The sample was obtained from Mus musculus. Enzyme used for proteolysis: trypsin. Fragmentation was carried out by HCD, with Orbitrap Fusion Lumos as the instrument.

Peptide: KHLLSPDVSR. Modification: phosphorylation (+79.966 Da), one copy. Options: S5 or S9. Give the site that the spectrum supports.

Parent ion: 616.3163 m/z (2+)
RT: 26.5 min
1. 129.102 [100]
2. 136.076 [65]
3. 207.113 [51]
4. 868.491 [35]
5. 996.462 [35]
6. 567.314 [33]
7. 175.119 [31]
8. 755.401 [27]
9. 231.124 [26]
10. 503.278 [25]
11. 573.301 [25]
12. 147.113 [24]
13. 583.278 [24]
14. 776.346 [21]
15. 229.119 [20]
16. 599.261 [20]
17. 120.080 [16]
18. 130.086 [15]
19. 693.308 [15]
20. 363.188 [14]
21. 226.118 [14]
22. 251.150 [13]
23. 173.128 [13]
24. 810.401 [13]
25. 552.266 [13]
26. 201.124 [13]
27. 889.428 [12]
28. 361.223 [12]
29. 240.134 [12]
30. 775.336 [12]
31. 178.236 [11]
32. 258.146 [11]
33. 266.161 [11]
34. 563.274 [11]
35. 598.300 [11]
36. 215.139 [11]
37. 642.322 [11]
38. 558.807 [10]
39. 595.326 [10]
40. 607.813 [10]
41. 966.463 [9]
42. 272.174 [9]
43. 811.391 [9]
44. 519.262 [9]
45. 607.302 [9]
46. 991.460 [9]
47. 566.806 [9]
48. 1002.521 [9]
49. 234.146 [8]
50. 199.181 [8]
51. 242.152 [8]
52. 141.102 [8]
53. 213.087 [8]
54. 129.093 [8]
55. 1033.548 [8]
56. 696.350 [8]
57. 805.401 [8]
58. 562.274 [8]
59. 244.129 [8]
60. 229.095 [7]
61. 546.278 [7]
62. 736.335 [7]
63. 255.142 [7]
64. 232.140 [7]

The ion evidence from y3 at 361.223 and y5 at 573.301 matches a modified S5 and not a modification on S9. The position is S5, as in KHLLS[Phospho]PDVSR.

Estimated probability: 0.99
Peak labels: y1 at 175.119; y3 at 361.223; y5 at 573.301; y8 at 966.463; y9++ at 552.266; b2 at 266.161; y6-H3PO4 at 642.322; y7-H3PO4 at 755.401; y8-H3PO4 at 868.491; y9-H3PO4++ at 503.278; p-H2O++ at 607.302